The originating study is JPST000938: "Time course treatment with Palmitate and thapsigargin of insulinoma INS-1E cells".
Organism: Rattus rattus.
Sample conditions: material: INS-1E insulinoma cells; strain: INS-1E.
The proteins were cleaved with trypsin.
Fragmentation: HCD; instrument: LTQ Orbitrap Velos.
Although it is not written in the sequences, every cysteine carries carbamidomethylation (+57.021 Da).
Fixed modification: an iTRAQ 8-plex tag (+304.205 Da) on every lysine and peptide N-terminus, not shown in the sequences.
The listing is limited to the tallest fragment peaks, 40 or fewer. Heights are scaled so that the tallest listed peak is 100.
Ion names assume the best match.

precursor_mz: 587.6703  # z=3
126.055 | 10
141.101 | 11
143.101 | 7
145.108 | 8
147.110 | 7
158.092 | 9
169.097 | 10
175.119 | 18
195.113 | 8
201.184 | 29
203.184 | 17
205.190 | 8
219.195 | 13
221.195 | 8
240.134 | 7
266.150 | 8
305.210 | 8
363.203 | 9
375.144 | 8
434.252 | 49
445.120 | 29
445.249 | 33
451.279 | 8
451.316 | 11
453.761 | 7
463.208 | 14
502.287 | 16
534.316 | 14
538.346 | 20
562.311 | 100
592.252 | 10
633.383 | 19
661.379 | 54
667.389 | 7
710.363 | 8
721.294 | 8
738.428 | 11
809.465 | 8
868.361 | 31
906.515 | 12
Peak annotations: int(PA-CO) 141.10 | int(PA) 169.10 | int(PP) 195.11 | int(PAA) 240.13 | int(PPA) 266.15 | cleaved tag 305.21 | int(PPPA) 363.20 | b1 434.25 | y6-NH3++ 445.25 | y1 451.32 | y6++ 453.76 | y7++ 502.29 | a2 534.32 | y2 538.35 | b2 562.31 | a3 633.38 | b3 661.38 | y3 667.39 | y4 738.43 | y5 809.47 | y6 906.52
Proposed peptide: EQVPPPAAESK, very high
PTMs: only the fixed ones
Theoretical neutral mass: 1759.9930 Da
Mass error: -2.2 ppm
Bond coverage: 10 of 10
Protein: Transmembrane protein 214 (Tmem214, A1L1L2)